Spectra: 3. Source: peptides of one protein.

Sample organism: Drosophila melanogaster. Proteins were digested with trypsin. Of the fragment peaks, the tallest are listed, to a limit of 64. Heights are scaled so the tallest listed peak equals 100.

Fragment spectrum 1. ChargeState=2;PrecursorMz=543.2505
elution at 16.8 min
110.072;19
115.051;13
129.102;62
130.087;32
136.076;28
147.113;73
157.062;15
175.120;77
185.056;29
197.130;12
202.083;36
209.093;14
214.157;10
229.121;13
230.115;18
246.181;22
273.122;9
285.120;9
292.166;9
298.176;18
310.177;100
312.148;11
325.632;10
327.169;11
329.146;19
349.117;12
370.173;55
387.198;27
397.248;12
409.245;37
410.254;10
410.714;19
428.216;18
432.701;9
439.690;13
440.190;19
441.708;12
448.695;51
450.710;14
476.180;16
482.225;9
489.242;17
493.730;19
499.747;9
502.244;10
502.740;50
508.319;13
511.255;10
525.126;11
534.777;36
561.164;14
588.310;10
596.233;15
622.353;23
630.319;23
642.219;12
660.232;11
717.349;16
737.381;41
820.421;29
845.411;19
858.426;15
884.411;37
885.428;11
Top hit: SNM[Oxidation]DNVVYK
Confidence in the match: 99%
Alternative assignments: -
Fragment assignments:
110.072;19 = ?
115.051;13 = ?
129.102;62 = y1-H2O
130.087;32 = y1-NH3
136.076;28 = immonium Y
147.113;73 = y1
157.062;15 = ?
175.120;77 = ?
185.056;29 = b2-NH3
197.130;12 = ?
202.083;36 = b2
209.093;14 = ?
214.157;10 = ?
229.121;13 = ?
230.115;18 = ?
246.181;22 = ?
273.122;9 = ?
285.120;9 = b3-CH4SO
292.166;9 = y2-H2O
298.176;18 = ?
310.177;100 = y2
312.148;11 = ?
325.632;10 = ?
327.169;11 = ?
329.146;19 = DNV internal
349.117;12 = b3
370.173;55 = ?
387.198;27 = ?
397.248;12 = ?
409.245;37 = y3
410.254;10 = ?
410.714;19 = ?
428.216;18 = DNVV internal
432.701;9 = ?
439.690;13 = ?
440.190;19 = ?
441.708;12 = ?
448.695;51 = ?
450.710;14 = ?
476.180;16 = M[Oxidation]DNV internal
482.225;9 = ?
489.242;17 = ?
493.730;19 = ?
499.747;9 = ?
502.244;10 = ?
502.740;50 = ?
508.319;13 = y4
511.255;10 = parent-CH4SO(2+)
525.126;11 = ?
534.777;36 = ?
561.164;14 = b5-NH3
588.310;10 = ?
596.233;15 = ?
622.353;23 = y5
630.319;23 = ?
642.219;12 = ?
660.232;11 = b6-NH3
717.349;16 = ?
737.381;41 = y6
820.421;29 = y7-CH4SO
845.411;19 = ?
858.426;15 = ?
884.411;37 = y7
885.428;11 = ?

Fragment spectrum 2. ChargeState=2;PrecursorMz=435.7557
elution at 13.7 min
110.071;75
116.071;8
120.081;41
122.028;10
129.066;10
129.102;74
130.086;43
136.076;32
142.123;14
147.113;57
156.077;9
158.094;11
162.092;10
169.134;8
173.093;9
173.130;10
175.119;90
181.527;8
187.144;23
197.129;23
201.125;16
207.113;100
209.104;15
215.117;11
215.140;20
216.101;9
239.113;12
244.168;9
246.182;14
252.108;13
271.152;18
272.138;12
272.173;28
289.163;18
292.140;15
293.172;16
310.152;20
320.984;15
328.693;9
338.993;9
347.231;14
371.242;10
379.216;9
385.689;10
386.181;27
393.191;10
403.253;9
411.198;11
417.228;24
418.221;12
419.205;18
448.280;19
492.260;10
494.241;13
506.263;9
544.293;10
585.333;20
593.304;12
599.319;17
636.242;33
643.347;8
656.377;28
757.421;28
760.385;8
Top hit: LTAHTTVK
Confidence in the match: 99%
Alternative assignments: -
Fragment assignments:
110.071;75 = immonium H
116.071;8 = ?
120.081;41 = ?
122.028;10 = ?
129.066;10 = ?
129.102;74 = y1-H2O
130.086;43 = y1-NH3
136.076;32 = ?
142.123;14 = ?
147.113;57 = y1
156.077;9 = ?
158.094;11 = ?
162.092;10 = ?
169.134;8 = ?
173.093;9 = ?
173.130;10 = ?
175.119;90 = ?
181.527;8 = ?
187.144;23 = a2
197.129;23 = b2-H2O
201.125;16 = ?
207.113;100 = ?
209.104;15 = ?
215.117;11 = ?
215.140;20 = b2
216.101;9 = ?
239.113;12 = ?
244.168;9 = ?
246.182;14 = y2
252.108;13 = ?
271.152;18 = ?
272.138;12 = ?
272.173;28 = ?
289.163;18 = ?
292.140;15 = TAH-H2O internal
293.172;16 = y5(2+)
310.152;20 = TAH internal
320.984;15 = ?
328.693;9 = y6(2+)
338.993;9 = ?
347.231;14 = y3
371.242;10 = ?
379.216;9 = y7(2+)
385.689;10 = ?
386.181;27 = ?
393.191;10 = ?
403.253;9 = ?
411.198;11 = TAHT internal
417.228;24 = ?
418.221;12 = ?
419.205;18 = ?
448.280;19 = y4
492.260;10 = ?
494.241;13 = ?
506.263;9 = ?
544.293;10 = ?
585.333;20 = y5
593.304;12 = ?
599.319;17 = ?
636.242;33 = ?
643.347;8 = ?
656.377;28 = y6
757.421;28 = y7
760.385;8 = ?

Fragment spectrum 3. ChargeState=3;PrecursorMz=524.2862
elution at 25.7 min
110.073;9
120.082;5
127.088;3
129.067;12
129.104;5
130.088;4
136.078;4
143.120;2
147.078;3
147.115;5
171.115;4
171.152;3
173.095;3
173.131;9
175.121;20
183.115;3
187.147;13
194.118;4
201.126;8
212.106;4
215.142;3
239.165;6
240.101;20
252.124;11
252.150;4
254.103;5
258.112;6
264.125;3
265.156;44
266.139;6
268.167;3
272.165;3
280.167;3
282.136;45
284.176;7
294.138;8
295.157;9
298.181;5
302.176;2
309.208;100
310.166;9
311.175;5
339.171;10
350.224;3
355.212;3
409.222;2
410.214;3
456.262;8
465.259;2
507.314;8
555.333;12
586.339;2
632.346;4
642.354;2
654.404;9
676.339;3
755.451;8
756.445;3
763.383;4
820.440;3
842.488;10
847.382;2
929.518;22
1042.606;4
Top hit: EQVATISSTVVTAHK
Confidence in the match: 99%
Alternative assignments: -
Fragment assignments:
110.073;9 = immonium H
120.082;5 = ?
127.088;3 = ?
129.067;12 = ?
129.104;5 = y1-H2O
130.088;4 = y1-NH3
136.078;4 = ?
143.120;2 = ?
147.078;3 = ?
147.115;5 = y1
171.115;4 = ?
171.152;3 = ?
173.095;3 = ?
173.131;9 = ?
175.121;20 = ?
183.115;3 = ?
187.147;13 = ?
194.118;4 = ?
201.126;8 = ?
212.106;4 = ?
215.142;3 = ?
239.165;6 = ?
240.101;20 = b2-H2O
252.124;11 = ?
252.150;4 = ?
254.103;5 = ?
258.112;6 = b2
264.125;3 = ?
265.156;44 = ?
266.139;6 = ?
268.167;3 = ?
272.165;3 = VAT internal
280.167;3 = ?
282.136;45 = ?
284.176;7 = y2
294.138;8 = ?
295.157;9 = ?
298.181;5 = ?
302.176;2 = TIS internal
309.208;100 = ?
310.166;9 = ?
311.175;5 = ?
339.171;10 = b3-H2O
350.224;3 = ?
355.212;3 = y3
409.222;2 = VTAH internal
410.214;3 = b4-H2O
456.262;8 = y4
465.259;2 = y9(2+)
507.314;8 = ?
555.333;12 = y5
586.339;2 = ?
632.346;4 = ?
642.354;2 = b6
654.404;9 = y6
676.339;3 = ?
755.451;8 = y7
756.445;3 = ?
763.383;4 = ?
820.440;3 = ?
842.488;10 = y8
847.382;2 = ?
929.518;22 = y9
1042.606;4 = y10

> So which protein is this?
Nuclear pore membrane glycoprotein 210 (Gp210, A1Z6H7).